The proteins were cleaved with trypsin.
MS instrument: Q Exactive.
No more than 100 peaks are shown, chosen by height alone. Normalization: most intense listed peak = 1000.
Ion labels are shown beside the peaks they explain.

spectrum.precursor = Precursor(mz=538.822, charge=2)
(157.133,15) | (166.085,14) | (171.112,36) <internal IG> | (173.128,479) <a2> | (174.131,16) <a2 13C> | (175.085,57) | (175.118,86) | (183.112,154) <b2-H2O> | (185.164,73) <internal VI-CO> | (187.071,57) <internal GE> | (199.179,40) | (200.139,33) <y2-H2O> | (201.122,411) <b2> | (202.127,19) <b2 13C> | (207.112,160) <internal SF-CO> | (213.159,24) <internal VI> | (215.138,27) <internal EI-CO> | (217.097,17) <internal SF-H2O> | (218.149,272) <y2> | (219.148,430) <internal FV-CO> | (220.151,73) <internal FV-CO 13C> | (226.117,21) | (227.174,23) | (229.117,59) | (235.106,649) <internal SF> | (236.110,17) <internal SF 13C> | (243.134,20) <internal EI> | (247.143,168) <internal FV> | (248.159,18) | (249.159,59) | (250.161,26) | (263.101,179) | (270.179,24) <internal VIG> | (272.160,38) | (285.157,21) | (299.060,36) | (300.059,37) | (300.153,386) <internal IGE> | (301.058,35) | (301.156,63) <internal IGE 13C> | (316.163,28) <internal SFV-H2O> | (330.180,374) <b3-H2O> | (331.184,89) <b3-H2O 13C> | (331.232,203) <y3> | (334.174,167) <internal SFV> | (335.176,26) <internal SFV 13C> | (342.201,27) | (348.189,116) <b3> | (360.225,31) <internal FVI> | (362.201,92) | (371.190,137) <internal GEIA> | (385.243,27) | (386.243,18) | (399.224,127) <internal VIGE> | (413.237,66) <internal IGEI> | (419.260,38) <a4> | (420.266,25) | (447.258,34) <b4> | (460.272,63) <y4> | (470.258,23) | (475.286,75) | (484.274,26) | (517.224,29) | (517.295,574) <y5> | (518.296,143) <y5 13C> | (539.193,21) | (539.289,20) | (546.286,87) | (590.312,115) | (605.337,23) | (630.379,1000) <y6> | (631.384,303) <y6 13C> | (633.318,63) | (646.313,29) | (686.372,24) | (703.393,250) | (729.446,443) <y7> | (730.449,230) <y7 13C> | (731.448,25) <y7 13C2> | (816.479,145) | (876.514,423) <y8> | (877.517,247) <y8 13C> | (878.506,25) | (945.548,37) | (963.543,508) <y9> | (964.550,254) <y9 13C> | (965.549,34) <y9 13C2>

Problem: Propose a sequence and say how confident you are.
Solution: ISFVIGEIAK (confident, 99%)

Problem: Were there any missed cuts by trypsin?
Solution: No, none.

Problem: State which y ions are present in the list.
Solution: y2, y3, y4, y5, y6, y7, y8 and y9.